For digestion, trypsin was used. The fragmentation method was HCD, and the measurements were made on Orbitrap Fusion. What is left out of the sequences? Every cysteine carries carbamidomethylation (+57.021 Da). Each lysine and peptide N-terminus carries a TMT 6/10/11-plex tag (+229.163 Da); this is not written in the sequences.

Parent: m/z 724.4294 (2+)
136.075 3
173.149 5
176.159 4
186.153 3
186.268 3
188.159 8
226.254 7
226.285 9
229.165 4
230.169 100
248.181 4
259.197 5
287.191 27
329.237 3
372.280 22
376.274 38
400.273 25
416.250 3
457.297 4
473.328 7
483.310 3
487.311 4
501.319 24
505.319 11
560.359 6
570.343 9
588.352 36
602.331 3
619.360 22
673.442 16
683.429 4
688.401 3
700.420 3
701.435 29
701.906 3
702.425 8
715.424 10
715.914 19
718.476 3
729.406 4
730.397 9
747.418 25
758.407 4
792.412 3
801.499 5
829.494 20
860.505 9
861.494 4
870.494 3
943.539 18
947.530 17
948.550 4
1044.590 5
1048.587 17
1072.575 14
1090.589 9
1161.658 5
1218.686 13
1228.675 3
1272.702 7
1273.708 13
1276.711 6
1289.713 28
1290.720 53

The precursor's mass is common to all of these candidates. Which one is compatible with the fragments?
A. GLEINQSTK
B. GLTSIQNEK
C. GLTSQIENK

Answer: B
Number of matched b and y ions: 6 for A, 16 for B and 12 for C.

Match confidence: almost certain
Explained peaks: 230.169 = tag ion, 376.274 = y1, 588.352 = b4, 701.435 = b5, 287.191 = b1, 400.273 = b2, 747.418 = y4, 501.319 = b3, 619.360 = y3, 372.280 = a2, 829.494 = b6, 715.914 = precursor-NH3 2+, 943.539 = b7, 947.530 = y6, 1048.587 = y7, 673.442 = a5, 1072.575 = b8, 505.319 = y2, 715.424 = precursor-H2O 2+, 570.343 = b4-H2O, 860.505 = y5, 730.397 = y4-NH3, 473.328 = a3, 560.359 = a4, 1044.590 = a8, 1161.658 = y8, 801.499 = a6, 259.197 = a1, 683.429 = b5-H2O, 729.406 = y4-H2O, 487.311 = y2-H2O, 602.331 = y3-NH3, 483.310 = b3-H2O